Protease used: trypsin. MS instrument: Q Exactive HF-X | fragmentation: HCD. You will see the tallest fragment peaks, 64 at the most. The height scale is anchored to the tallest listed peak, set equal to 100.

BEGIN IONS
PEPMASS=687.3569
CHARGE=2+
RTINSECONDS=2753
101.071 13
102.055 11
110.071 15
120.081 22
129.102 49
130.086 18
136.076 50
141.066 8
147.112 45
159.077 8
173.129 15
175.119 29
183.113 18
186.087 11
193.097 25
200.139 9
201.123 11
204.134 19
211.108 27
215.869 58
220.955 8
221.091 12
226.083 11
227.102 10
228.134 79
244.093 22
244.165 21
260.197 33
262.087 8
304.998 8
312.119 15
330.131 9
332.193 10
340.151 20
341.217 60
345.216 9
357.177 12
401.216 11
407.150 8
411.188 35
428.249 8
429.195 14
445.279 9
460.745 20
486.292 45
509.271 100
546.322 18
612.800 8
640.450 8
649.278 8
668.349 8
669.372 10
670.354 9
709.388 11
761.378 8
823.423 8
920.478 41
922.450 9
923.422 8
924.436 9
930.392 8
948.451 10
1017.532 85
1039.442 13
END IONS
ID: LNEPPNYTLGQK
Match probability: 99%
Modified residues: none; Molecular formula: C61H96N16O20; Theoretical neutral mass: 1372.6987 Da; Intensity explained: 52%; Bond coverage: 9 of 11; Neutral mass: 1372.699 Da; Stretches of unproven order: L1-N2, G10-Q11
Interpreted peaks: immonium Q 101.071, immonium E 102.055, y1-H2O 129.102, y1-NH3 130.086, immonium Y 136.076, y1 147.112, int GQ 186.087, a2 200.139, b2-NH3 211.108, int NE-H2O 226.083, int EP 227.102, b2 228.134, int NE 244.093, y3 332.193, b3-NH3 340.151, b3 357.177, y4-NH3 428.249, y4 445.279, y8 2+ 460.745, y9 2+ 509.271, y5 546.322, y6 709.388, y7 823.423, y8 920.478, y9 1017.532